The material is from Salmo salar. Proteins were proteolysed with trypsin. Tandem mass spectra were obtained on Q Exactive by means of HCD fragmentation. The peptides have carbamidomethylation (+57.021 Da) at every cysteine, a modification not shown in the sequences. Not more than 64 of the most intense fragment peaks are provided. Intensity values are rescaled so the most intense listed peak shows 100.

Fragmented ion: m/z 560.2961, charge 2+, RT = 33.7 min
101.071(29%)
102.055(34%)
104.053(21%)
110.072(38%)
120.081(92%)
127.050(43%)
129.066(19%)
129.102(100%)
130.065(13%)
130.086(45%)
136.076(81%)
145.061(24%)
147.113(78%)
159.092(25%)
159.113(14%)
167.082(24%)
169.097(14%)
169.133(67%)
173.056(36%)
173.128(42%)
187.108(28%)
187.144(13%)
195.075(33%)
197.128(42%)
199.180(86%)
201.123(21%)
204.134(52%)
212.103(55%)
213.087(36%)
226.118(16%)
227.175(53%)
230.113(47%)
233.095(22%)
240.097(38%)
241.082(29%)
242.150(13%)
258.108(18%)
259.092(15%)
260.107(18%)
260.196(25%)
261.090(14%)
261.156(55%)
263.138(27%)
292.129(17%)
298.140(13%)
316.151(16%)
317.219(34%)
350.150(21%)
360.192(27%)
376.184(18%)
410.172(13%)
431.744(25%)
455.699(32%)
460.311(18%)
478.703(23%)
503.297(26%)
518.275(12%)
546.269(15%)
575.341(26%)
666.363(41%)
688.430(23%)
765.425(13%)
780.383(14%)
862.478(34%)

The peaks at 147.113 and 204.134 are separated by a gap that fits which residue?
The difference is 57.021, which corresponds to glycine (G), residue mass 57.021.

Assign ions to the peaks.
147.113: y1 +K
204.134: y2 +G
317.219: y3 +L
503.297: y4 +W
666.363: y5 +Y
765.425: y6 +V
862.478: y7 +P
431.744: y7^2+
258.108: b2 +QE
129.102: y1-18
130.086: y1-17
187.108: y2-17
240.097: b2-18
241.082: b2-17
101.071: a1
230.113: a2
360.192: internal PVY
546.269: internal PVYW
102.055: immonium E
136.076: immonium Y
159.092: immonium W

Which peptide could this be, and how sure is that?
QEPVYWLGK (almost certain, 99%)

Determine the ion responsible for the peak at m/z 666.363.
That peak, m/z 666.363, is y5: the last 5 residues (YWLGK), charge 1+.

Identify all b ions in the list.
b2.

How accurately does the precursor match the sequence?
Against the calculated m/z of 560.2953, the error is +1.4 ppm.

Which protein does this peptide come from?
Xaa-Pro dipeptidase (LOC106562343, A0A1S3KVJ7), residues 13 to 21.